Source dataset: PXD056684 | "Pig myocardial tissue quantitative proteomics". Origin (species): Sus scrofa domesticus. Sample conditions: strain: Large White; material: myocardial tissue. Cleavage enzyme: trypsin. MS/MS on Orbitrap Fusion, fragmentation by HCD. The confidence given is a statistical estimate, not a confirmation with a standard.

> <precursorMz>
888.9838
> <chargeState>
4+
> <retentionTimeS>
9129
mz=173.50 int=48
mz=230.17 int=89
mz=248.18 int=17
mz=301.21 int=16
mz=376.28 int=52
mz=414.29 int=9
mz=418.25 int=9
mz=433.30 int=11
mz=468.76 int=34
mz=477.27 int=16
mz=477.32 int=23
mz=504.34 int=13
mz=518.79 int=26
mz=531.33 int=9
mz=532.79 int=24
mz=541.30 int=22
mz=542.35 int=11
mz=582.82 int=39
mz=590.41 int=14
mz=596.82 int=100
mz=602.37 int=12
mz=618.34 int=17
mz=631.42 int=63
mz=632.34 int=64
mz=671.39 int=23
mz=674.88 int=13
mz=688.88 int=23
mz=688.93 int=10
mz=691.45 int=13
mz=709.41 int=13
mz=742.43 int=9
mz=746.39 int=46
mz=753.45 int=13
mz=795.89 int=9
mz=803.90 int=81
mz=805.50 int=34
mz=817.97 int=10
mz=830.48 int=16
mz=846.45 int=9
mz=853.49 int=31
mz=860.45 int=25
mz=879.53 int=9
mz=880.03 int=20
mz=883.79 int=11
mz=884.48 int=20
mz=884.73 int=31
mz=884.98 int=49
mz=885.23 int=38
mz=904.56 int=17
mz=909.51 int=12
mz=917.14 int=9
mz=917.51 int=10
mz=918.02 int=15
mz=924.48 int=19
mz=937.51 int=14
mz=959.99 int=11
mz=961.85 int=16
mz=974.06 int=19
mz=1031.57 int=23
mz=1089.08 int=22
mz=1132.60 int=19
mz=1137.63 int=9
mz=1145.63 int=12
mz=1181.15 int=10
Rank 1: [TMT6plex]-ALQEAH[Carbamidomethyl]QQALDDLQAEEDK[TMT6plex]VNTLTK[TMT6plex] - 90%
PTMs: a TMT 6/10/11-plex tag on the N-terminus, carbamidomethylation on H6, a TMT 6/10/11-plex tag on K19 and a TMT 6/10/11-plex tag on K25
Bonds covered: 24 of 24
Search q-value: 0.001
Neutral mass: 3551.906 Da
Order taken from the database: none
Ions assigned: 230.17 tag ion; 301.21 b1; 376.28 y1; 414.29 b2; 468.76 b6^2+; 477.32 y2; 532.79 b7^2+; 542.35 b3; 590.41 y3; 596.82 b8^2+; 631.42 y7^2+; 632.34 b9^2+; 671.39 b4; 688.88 b10^2+; 688.93 y8^2+; 691.45 y4; 742.43 b5; 746.39 b11^2+; 753.45 y9^2+; 803.90 b12^2+; 805.50 y5; 817.97 y10^2+; 853.49 y11^2+; 860.45 b13^2+; 883.79 b19^3+; 884.48 prec-H2O^4+; 884.73 prec-NH3^4+; 884.98 prec-NH3^4+ 13C; 885.23 prec-NH3^4+ 13C2; 904.56 y6; 924.48 b14^2+; 959.99 b15^2+; 974.06 y13^2+; 1031.57 y14^2+; 1089.08 y15^2+; 1145.63 y16^2+; 1181.15 y17^2+